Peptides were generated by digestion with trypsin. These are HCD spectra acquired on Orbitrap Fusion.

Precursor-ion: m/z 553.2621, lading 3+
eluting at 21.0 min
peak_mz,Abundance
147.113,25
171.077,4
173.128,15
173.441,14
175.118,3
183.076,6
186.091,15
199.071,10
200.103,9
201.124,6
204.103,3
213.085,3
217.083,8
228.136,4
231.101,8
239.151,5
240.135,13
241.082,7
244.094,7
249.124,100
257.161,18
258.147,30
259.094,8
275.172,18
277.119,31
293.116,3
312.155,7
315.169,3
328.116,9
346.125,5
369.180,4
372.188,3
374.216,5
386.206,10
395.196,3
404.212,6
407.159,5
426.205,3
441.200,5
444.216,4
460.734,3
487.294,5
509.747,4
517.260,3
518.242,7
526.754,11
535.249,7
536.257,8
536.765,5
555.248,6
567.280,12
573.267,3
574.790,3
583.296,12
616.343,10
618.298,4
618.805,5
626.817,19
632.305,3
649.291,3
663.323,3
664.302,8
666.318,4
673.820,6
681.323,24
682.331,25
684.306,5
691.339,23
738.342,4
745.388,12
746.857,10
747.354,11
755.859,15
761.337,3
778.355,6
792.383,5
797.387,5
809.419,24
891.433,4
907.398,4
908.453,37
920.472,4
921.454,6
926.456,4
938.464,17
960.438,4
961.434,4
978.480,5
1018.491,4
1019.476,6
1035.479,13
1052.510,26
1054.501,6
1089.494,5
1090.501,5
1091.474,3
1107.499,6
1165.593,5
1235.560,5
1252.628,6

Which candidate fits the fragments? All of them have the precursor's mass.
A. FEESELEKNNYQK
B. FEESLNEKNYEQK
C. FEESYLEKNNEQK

B

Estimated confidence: 0.99
Matched peaks: a2 at 249.124 | b2 at 277.119 | y2-NH3 at 258.147 | y8 at 1052.510 | y11-H2O++ at 682.331 | y1 at 147.113 | y5 at 681.323 | y6 at 809.419 | y11++ at 691.339 | y10++ at 626.817 | y2-H2O at 257.161 | y2 at 275.172 | y7 at 938.464 | y12++ at 755.859 | internal-SL-CO at 173.128 | y8-NH3 at 1035.479 | y4 at 567.280 | y9++ at 583.296 | y12-NH3++ at 747.354 | y8++ at 526.754 | y12-H2O++ at 746.857 | y3-H2O at 386.206 | internal-ES-H2O at 199.071 | internal-EES-H2O at 328.116 | y5-NH3 at 664.302 | internal-EE at 259.094 | internal-ES at 217.083 | internal-NE at 244.094 | internal-EE-H2O at 241.082 | y8-NH3++ at 518.242 | y10 at 1252.628 | internal-SL at 201.124 | y3 at 404.212 | y6-NH3 at 792.383 | y9 at 1165.593 | internal-NYE at 407.159 | y10-NH3++ iso1 at 618.805 | internal-EES at 346.125 | internal-LN at 228.136 | b8-NH3 iso1 at 961.434 | b8-NH3 at 960.438 | y10-NH3++ at 618.298 | internal-SLN at 315.169 | y5-H2O at 663.323 | internal-NEK at 372.188 | internal-YE at 293.116 | y9-NH3++ at 574.790 | y7-H2O++ at 460.734